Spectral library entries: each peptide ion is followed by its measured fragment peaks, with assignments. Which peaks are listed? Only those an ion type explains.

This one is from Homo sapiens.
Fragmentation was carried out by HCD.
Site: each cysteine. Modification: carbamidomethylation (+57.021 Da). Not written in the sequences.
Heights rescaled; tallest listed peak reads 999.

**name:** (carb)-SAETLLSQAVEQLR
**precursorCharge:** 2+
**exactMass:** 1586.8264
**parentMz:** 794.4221
Ion m/z & Relative & ion \\
175.12 & 223 & y1 \\
184.07 & 202 & b2-18 \\
201.09 & 77 & int AE \\
215.14 & 93 & int TL \\
284.13 & 113 & int AET-18 \\
302.14 & 133 & int AET \\
331.13 & 203 & b3 \\
414.16 & 755 & b4-18 \\
416.26 & 162 & y3 \\
432.17 & 300 & b4 \\
527.25 & 567 & b5-18 \\
545.26 & 103 & b5 \\
545.31 & 184 & y4 \\
644.38 & 139 & y5 \\
658.34 & 109 & b6 \\
715.41 & 383 & y6 \\
843.47 & 240 & y7 \\
930.50 & 999 & y8 \\
1043.58 & 890 & y9 \\
1156.68 & 192 & y10 \\
1257.73 & 100 & y11 \\
1413.73 & 87 & b13 \\
1414.74 & 103 & b13 M+1 \\
END
Conf.: 99%